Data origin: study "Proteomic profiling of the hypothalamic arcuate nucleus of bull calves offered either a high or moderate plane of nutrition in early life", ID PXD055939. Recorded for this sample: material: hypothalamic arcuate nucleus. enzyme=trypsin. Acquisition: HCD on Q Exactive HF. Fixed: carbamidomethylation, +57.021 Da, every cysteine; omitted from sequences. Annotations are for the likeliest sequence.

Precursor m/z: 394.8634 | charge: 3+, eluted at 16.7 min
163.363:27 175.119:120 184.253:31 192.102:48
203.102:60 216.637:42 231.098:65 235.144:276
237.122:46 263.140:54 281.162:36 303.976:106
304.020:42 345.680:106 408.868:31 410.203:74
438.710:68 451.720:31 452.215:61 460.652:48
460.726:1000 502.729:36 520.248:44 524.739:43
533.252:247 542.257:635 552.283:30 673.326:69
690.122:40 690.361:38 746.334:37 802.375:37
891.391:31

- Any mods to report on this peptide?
  None.

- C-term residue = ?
  Arginine, i.e. R.

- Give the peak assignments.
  [(175.119, "y1 +R"), (216.637, "y3(2+) +TR"), (281.162, "y4(2+) +E"), (690.361, "y5 +E"), (345.680, "y5(2+)"), (410.203, "y6(2+) +E"), (460.726, "y7(2+) +T"), (542.257, "y8(2+) +Y"), (263.140, "b2 +VY"), (673.326, "y5-NH3"), (802.375, "y6-NH3"), (451.720, "y7-H2O(2+)"), (452.215, "y7-NH3(2+)"), (533.252, "y8-H2O(2+)"), (235.144, "a2"), (203.102, "int TE-CO"), (231.098, "int TE")]

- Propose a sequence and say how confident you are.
  VYTEEETRR (confidence 99%)

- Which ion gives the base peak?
  Peak at m/z 460.726, assigned y7(2+): the last 7 residues (TEEETRR), charge 2+.

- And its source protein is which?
  Plectin (PLEC, A0A3Q1MRS3), residues 3722 to 3730.